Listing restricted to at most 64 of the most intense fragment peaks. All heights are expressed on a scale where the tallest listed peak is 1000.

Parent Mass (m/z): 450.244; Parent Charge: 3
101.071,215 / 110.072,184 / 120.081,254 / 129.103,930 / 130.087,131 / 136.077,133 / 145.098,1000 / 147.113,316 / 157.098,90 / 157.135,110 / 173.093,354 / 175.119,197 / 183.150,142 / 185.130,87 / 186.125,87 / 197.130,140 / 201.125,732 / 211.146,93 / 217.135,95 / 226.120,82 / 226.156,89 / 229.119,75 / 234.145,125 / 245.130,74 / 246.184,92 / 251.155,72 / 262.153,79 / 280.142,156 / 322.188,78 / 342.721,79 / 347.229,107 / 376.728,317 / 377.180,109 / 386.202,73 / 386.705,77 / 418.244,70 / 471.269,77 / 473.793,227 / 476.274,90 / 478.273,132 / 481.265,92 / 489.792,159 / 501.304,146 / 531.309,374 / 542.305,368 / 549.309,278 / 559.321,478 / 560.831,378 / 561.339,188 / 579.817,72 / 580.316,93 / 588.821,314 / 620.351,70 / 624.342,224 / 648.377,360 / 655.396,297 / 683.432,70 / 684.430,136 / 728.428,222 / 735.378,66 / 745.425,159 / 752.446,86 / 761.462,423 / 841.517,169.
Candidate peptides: {"TADDGKLVAMTVK": 0.99}
Molecular formula: C57H101N15O20S | Explained intensity: 42% | Cleavages seen: 11 of 12 | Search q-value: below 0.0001 | Protein match: Co-chaperonin GroES (groES, Q72AL5) | Organism: Nitratidesulfovibrio vulgaris | Observed mass: 1347.710 Da | Order taken from the database: G5-K6
Peak labels:
- a_2, 145.098
- y_1-H2O, 129.103
- y_7, 761.462
- y_10 2+, 531.309
- y_6, 648.377
- b_2, 173.093
- y_1, 147.113
- y_11 2+, 588.821
- y_5, 549.309
- y_9 2+, 473.793
- y_12 2+, 624.342
- y_4, 478.273
- y_1-NH3, 130.087
- y_3, 347.229
- y_11-H2O 2+ 13C, 580.316
- y_2, 246.184
- y_11-H2O 2+, 579.817
Further peaks fit a co-eluting peptide: DIAAHLGGLPKEK, 3+, precursor 450.26. Ions: b_2 229.119, y_4 501.304, y_7 728.428, b_8 735.378, y_8 841.517

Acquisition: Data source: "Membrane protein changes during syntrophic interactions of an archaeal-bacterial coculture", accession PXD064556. The study's record names Nitratidesulfovibrio vulgaris str. Hildenborough and Methanococcus maripaludis S2. Peptides were produced with trypsin as the protease. The fragmentation method was HCD, and the measurements were made on Orbitrap Exploris 480.